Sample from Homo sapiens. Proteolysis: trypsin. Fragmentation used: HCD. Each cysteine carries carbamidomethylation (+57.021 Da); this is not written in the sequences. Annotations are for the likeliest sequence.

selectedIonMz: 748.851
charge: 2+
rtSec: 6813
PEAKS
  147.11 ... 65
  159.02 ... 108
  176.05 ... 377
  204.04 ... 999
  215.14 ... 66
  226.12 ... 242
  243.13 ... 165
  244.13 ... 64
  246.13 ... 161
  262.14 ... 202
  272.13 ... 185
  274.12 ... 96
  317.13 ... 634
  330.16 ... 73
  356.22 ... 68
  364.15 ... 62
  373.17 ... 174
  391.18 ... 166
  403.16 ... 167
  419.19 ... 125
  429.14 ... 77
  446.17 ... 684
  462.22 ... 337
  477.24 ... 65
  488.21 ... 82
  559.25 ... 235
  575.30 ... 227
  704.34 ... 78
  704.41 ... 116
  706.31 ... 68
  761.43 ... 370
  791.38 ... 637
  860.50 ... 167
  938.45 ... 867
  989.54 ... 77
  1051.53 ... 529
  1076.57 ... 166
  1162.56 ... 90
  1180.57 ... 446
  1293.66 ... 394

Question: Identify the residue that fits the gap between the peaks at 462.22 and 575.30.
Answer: Here the gap is 113.08, a match for leucine or isoleucine (L/I) with its residue mass of 113.08.

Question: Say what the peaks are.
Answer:
- b1, 204.04
- y8, 938.45
- b3, 446.17
- y7, 791.38
- b2, 317.13
- y9, 1051.53
- y10, 1180.57
- y11, 1293.66
- a1, 176.05
- y4, 462.22
- b4, 559.25
- y5, 575.30
- y2, 262.14
- y3-H2O, 373.17
- y3, 391.18
- int LE, 243.13
- y10-H2O, 1162.56
- y6, 704.34
- int SEL, 330.16
- int LEL, 356.22
- int LE-CO, 215.14
- y1, 147.11
- int ELFS, 477.24
- y2-H2O, 244.13
- int FSE, 364.15

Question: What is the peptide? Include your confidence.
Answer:
#1 [+43.0058]-CLELFSELAEDK - 99%

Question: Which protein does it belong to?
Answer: Heat shock protein HSP 90-beta (HSP90AB1, P08238), residues 412 to 423.

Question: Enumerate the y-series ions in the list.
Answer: y1, y2, y3, y4, y5, y6, y7, y8, y9, y10 and y11.

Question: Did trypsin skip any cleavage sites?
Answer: No missed sites.